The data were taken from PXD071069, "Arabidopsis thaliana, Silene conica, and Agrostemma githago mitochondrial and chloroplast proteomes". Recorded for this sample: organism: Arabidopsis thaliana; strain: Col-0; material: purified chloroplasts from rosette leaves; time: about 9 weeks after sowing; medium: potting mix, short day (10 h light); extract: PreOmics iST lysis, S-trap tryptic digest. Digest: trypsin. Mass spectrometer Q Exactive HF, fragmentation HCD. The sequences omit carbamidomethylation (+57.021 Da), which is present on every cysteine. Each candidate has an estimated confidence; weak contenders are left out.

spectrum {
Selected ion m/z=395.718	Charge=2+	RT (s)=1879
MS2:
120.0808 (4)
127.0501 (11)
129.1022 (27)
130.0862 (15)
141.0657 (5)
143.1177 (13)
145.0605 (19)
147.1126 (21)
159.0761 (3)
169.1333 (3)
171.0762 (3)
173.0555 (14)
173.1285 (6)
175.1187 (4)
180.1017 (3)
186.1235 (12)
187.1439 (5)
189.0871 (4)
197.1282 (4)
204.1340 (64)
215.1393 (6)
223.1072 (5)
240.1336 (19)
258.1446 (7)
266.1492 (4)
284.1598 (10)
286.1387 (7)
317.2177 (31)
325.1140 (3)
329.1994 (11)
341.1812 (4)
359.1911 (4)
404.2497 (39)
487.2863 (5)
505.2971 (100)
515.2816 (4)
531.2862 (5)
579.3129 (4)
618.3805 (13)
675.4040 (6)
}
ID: DGLTSLGK, 99%
Modified residues: none
Formula: C33H59N9O13
Theoretical neutral mass: 789.4232 Da
Backbone bonds with an ion: 7 of 7
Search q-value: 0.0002
Residues whose order the peaks leave open: none
Explained peaks:
- 129.10: y1-H2O
- 130.09: y1-NH3
- 145.06: a2
- 147.11: y1
- 171.08: int(TS-H2O)
- 173.06: b2
- 186.12: y2-H2O
- 187.14: int(LT-CO)
- 189.09: int(TS)
- 197.13: int(LT-H2O)
- 204.13: y2
- 215.14: int(LT)
- 258.14: a3
- 286.14: b3
- 317.22: y3
- 329.20: y7-H2O++
- 359.19: int(GLTS)
- 404.25: y4
- 487.29: y5-H2O
- 505.30: y5
- 618.38: y6
- 675.40: y7